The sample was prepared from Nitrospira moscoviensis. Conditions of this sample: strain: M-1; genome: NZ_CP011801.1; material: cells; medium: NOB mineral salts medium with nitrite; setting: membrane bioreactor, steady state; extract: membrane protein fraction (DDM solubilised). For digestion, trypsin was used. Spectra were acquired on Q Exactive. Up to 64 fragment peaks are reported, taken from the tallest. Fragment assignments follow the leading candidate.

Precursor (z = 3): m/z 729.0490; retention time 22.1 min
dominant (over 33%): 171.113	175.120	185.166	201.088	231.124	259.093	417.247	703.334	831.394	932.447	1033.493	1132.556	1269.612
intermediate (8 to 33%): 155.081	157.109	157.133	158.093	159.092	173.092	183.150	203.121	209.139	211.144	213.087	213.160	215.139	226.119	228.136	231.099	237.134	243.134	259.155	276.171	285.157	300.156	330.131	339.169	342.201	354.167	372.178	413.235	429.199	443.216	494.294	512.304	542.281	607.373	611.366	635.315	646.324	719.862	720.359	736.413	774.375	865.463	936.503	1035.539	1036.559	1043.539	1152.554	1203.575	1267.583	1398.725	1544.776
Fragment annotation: y10 = 1033.493 | b2 = 171.113 | y1 = 175.120 | y9 = 932.447 | y8 = 831.394 | y11 = 1132.556 | y12 = 1269.612 | y3 = 417.247 | int. AE = 201.088 | int. EE = 259.093 | y6 = 703.334 | int. LV-CO = 185.166 | int. AEE = 330.131 | int. FK = 276.171 | b3 = 300.156 | b4 = 429.199 | int. HV = 237.134 | y12^2 = 635.315 | int. AEEL = 443.216 | y7 = 774.375 | int. AE-CO = 173.092 | int. EEL = 372.178 | int. EL = 243.134 | int. HV-CO = 209.139 | int. EEL-H2O = 354.167 | y1-H2O = 157.109 | b5 = 542.281 | y1-NH3 = 158.093 | y19^2 = 1043.539 | int. EE-CO = 231.099 | int. ELV = 342.201 | int. LV = 213.160 | int. EL-CO = 215.139 | y14 = 1544.776 | y5 = 646.324
Peptide matches:
- VAEELVFKHVTTGAGNDLER | 99%
Elemental formula: C95H153N27O32
Monoisotopic mass: 2184.1175 Da
Precursor mass error: +3.5 ppm
Backbone bonds with an ion: 16 of 19
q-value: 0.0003
Protein: ATP-dependent zinc metalloprotease FtsH (ftsH, A0A0K2GB75)
Position in protein: 476-495
Organism: Nitrospira moscoviensis